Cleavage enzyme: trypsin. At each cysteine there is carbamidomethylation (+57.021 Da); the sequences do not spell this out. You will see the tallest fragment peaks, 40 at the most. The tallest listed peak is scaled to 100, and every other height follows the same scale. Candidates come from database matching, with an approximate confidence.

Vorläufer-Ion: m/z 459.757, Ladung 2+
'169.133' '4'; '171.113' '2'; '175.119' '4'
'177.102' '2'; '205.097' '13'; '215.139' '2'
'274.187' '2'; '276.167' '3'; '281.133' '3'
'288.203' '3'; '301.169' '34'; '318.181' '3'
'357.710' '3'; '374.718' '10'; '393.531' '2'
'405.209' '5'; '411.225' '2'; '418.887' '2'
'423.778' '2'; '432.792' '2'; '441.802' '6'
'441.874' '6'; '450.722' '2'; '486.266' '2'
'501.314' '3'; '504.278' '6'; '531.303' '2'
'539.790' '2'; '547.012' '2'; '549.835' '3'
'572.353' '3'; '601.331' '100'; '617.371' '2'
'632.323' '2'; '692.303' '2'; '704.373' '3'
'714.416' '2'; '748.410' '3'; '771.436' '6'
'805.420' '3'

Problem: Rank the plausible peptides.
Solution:
1) FGIPVETR	near certain, 99%

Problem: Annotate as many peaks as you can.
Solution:
  601.331 y5
  301.169 y5++
  205.097 b2
  504.278 y4
  771.436 y7
  405.209 y3
  175.119 y1
  276.167 y2
  357.710 y6++
  318.181 b3
  486.266 y4-H2O
  171.113 internal GI
  714.416 y6
  177.102 a2

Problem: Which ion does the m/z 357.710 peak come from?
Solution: At m/z 357.710 the ion is y6++, which denotes the last 6 residues (IPVETR), charge 2+.